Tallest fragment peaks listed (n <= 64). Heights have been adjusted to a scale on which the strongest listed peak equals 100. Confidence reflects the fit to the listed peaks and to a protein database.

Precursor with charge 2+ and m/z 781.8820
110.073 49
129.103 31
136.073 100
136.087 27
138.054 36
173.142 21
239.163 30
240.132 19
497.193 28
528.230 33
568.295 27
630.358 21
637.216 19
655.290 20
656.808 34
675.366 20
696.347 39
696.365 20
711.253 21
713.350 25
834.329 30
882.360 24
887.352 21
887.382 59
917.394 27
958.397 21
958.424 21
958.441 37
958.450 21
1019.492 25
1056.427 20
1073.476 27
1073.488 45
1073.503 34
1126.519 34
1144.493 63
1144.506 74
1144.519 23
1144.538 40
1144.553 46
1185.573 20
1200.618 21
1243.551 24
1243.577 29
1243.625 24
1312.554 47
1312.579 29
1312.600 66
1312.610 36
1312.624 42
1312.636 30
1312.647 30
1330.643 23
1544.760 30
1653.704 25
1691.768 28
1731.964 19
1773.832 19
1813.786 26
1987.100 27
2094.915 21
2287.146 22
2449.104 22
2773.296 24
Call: SVLMHQFDDAVSIT
ID confidence: 99%
Error: +3.1 ppm
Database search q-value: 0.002
Organism: Homo sapiens
What each peak is:
| m/z | ion |
|---|---|
| 110.073 | immonium H |
| 528.230 | b9-H2O++ |
| 568.295 | b5 |
| 656.808 | b12-H2O++ |
| 696.347 | b6 |
| 713.350 | b13-H2O++ |
| 958.441 | b8 |
| 1056.427 | b9-NH3 |
| 1073.476 | b9 |
| 1126.519 | b10-H2O |
| 1144.506 | b10 |
| 1243.577 | b11 |
| 1312.600 | b12-H2O |

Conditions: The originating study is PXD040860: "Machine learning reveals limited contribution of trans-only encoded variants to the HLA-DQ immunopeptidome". Source species: Homo sapiens. The sample: run type: fraction series; strain: IHW09004; material: HLA-homozygous B lymphoblastoid cells; medium: RPMI with 15% fetal bovine serum and sodium pyruvate; extract: HLA-DQ-bound peptides (SPVL3 antibody affinity eluate); fraction: RP-HPLC fraction 23. These peptides were analyzed without prior protease digestion. Tandem mass spectra were obtained on TripleTOF 5600.